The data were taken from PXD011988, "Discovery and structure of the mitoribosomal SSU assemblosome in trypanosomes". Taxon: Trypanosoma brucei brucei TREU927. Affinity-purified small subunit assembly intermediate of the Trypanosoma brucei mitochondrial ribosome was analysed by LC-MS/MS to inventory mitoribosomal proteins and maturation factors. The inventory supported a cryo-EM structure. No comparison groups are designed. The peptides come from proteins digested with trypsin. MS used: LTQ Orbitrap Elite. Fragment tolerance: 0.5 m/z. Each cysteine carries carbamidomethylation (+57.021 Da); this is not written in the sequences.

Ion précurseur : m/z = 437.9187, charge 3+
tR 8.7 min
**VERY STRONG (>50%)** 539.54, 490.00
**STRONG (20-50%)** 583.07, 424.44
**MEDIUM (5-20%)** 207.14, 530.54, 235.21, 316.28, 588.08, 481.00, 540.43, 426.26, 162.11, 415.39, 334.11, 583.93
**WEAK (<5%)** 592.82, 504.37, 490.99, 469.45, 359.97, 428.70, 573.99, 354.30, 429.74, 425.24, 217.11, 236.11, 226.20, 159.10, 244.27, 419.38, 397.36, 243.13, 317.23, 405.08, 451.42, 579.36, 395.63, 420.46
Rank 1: FSVLGTTHPKPK
Posterior probability: 99%
Modified residues: none | Molecular formula: C61H98N16O16 | Precursor error: -0.3 ppm | Matched intensity: 73% | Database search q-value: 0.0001 | Protein's organism: Trypanosoma brucei
Peaks accounted for: 207.14 a2+, 235.21 b2+, 244.27 y2+, 316.28 b3-H2O+, 334.11 b3+, 424.44 y8-H2O++, 469.45 y4+, 481.00 y9-H2O++, 490.00 y9++, 504.37 b5+, 530.54 y10-H2O++, 539.54 y10++, 583.07 y11++